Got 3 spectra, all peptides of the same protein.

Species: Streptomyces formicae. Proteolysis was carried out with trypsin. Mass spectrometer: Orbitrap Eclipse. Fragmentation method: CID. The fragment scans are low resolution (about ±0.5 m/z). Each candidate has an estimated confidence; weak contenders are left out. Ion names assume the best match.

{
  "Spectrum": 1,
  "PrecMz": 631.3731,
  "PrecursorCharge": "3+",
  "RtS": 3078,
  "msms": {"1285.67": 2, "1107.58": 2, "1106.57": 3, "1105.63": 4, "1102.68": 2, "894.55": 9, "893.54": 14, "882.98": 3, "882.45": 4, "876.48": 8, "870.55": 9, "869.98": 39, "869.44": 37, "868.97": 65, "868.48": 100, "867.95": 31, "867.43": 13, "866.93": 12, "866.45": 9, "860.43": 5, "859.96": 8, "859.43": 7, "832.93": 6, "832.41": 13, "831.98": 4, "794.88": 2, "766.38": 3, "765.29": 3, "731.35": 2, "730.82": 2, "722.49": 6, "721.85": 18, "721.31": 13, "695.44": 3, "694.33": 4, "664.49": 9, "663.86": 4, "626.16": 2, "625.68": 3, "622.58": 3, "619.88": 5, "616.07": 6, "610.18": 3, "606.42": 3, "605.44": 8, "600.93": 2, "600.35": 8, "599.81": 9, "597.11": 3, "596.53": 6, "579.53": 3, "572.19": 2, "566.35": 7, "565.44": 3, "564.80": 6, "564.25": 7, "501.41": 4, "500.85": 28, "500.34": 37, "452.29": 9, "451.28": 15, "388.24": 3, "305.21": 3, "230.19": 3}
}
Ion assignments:
451.28: y1 +K[+304.2071]
566.35: y2 +D
694.33: y3 +Q
893.54: y5 +QA
500.34: b3^2+ +[+304.2071]-FK[+304.2071]D
564.25: b4^2+ +Q
599.81: b5^2+ +A
663.86: b6^2+ +Q
721.85: b7^2+ +D
866.45: b2-18
867.43: b2-17
894.55: y5 iso1
Match: [+304.2071]-FK[+304.2071]DQAQDK[+304.2071] (0.99)

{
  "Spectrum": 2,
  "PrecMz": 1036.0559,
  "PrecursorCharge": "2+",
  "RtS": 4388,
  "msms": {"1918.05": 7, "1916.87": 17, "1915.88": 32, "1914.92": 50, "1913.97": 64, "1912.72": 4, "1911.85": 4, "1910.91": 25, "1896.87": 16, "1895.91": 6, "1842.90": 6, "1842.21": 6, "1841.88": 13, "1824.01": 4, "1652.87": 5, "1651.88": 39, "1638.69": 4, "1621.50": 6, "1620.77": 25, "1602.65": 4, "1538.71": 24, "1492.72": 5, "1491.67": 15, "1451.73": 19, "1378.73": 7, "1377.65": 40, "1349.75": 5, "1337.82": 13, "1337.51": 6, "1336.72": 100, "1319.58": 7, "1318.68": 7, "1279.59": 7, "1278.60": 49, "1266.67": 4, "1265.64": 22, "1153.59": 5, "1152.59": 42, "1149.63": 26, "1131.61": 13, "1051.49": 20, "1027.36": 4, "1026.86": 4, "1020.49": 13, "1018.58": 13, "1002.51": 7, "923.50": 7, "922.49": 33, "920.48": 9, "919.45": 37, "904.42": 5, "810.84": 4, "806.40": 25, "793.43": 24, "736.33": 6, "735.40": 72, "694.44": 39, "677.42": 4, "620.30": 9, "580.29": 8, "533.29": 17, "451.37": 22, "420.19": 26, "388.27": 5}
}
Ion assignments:
451.37: y1 +K[+304.2071]
580.29: y2 +E
694.44: y3 +N
793.43: y4 +V
922.49: y5 +E
1051.49: y6 +E
1152.59: y7 +T
1265.64: y8 +L
1336.72: y9 +A
1451.73: y10 +D
1538.71: y11 +S
1651.88: y12 +I
420.19: b1 +[+304.2071]-D
533.29: b2 +I
620.30: b3 +S
735.40: b4 +D
806.40: b5 +A
919.45: b6 +L
1020.49: b7 +T
1149.63: b8 +E
1278.60: b9 +E
1377.65: b10 +V
1491.67: b11 +N
1620.77: b12 +E
677.42: y3-17
904.42: y5-18
1318.68: y9-18
1002.51: b7-18
1131.61: b8-18
1602.65: b12-18
1349.75: a10
736.33: b4 iso1
920.48: b6 iso1
923.50: y5 iso1
1153.59: y7 iso1
1266.67: y8 iso1
1279.59: b9 iso1
1378.73: b10 iso1
1492.72: b11 iso1
1652.87: y12 iso1
Match: [+304.2071]-DISDALTEEVNEK[+304.2071] (0.99)

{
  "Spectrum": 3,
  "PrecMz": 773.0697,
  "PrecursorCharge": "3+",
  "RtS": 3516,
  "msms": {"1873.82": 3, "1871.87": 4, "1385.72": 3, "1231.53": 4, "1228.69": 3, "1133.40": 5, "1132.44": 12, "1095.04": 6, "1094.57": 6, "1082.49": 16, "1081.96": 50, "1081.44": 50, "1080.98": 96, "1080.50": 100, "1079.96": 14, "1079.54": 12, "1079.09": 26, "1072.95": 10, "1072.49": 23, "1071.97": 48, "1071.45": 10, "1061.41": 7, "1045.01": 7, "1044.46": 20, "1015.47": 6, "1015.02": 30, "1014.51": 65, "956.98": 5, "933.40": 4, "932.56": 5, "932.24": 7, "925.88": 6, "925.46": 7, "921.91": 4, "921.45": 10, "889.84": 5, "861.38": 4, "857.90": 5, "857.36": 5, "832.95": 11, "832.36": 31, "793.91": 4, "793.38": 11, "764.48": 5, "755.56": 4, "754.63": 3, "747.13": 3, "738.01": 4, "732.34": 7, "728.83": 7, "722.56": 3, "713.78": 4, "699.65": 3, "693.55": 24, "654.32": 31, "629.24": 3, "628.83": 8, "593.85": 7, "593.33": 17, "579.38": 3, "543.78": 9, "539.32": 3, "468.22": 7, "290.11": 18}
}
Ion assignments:
290.11: y2 +DR
732.34: y6
861.38: y7 +E
932.24: y8 +A
1061.41: y9 +E
1132.44: y10 +A
1231.53: y11 +V
832.36: y12^2+ +K[+304.2071]
889.84: y13^2+ +D
925.46: y14^2+ +A
468.22: b1 +[+304.2071]-Y
539.32: b2 +A
654.32: b3 +D
543.78: b4^2+ +K[+304.2071]
593.33: b5^2+ +V
628.83: b6^2+ +A
1385.72: b7 +E
693.55: b7^2+
728.83: b8^2+ +A
793.38: b9^2+ +E
857.36: b10^2+ +Q
921.45: b11^2+ +Q
956.98: b12^2+ +A
1014.51: b13^2+ +D
1071.97: b14^2+ +D
1044.46: y9-17
1228.69: a6
1133.40: y10 iso1
Match: [+304.2071]-YADK[+304.2071]VAEAEQQADDR (0.99)

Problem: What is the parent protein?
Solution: Antitoxin (KY5_3307, A0A291QA23).

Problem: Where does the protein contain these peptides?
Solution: FKDQAQDK (7-14), DISDALTEEVNEK (17-29), YADKVAEAEQQADDR (34-48).

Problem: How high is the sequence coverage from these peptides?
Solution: 36 of 61 residues (59%).